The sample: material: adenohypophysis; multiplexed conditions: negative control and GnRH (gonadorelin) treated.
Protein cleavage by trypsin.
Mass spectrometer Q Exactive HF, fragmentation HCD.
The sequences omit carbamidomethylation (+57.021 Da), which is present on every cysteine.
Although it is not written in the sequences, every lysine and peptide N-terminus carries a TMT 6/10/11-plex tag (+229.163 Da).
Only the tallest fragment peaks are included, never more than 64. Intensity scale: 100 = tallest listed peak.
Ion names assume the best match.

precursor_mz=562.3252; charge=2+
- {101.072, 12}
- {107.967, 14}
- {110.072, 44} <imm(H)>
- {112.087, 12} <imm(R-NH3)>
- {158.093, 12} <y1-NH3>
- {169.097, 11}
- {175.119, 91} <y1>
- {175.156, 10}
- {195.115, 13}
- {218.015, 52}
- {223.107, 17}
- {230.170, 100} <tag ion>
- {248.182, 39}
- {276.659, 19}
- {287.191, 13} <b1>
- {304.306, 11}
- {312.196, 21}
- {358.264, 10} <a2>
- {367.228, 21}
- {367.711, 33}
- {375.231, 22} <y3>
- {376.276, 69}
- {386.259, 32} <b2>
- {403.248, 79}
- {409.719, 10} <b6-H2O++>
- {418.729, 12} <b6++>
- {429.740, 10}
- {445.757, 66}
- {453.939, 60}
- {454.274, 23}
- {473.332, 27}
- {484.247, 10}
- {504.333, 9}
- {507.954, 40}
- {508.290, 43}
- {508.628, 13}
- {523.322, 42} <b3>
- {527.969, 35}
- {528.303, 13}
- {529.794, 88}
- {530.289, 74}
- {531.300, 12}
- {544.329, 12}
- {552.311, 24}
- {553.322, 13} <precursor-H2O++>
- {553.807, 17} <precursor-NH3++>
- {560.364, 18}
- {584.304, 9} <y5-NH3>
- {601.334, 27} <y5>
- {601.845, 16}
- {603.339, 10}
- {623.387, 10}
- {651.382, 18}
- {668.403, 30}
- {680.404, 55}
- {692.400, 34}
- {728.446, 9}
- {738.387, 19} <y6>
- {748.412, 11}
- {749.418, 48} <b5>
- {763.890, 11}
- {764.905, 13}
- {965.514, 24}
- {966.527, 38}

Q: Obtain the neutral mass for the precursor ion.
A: Using (m/z − 1.00728) × 2, the mass is 1122.636 Da.

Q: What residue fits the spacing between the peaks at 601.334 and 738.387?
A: The gap amounts to 137.053; the matching residue is histidine (H) at residue mass 137.059.

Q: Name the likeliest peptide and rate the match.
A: GVHPESLR
Reliability: 98%